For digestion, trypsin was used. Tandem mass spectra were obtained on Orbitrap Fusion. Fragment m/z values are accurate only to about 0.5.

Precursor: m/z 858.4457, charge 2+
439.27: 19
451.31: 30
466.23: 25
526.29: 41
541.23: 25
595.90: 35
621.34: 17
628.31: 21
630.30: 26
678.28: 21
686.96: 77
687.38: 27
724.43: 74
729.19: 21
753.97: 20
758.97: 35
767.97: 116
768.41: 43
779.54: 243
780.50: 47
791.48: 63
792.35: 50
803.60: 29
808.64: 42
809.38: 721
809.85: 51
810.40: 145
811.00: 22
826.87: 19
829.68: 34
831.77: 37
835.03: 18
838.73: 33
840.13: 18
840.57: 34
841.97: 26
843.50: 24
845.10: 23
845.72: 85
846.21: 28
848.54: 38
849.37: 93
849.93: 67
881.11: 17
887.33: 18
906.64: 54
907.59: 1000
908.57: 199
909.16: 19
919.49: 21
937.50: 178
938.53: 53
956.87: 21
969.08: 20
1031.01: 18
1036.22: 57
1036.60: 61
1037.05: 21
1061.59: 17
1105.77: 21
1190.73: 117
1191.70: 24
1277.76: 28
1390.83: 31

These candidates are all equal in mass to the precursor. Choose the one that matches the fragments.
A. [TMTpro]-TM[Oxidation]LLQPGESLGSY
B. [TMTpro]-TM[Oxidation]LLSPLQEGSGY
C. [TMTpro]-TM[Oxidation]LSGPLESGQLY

A fits best. Matching the b and y ions to the spectrum gives 10 for A, 4 for B and 4 for C.

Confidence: secure
Matched peaks: 439.27 y4+; 526.29 y5+; 779.54 b4+; 780.50 b4+ 13C; 791.48 y8-H2O+; 809.38 y8+; 849.37 precursor-H2O++; 907.59 b5+; 908.57 b5+ 13C; 919.49 y9-H2O+; 937.50 y9+; 938.53 y9+ 13C; 1061.59 b7+; 1190.73 b8+; 1191.70 b8+ 13C; 1277.76 b9+; 1390.83 b10+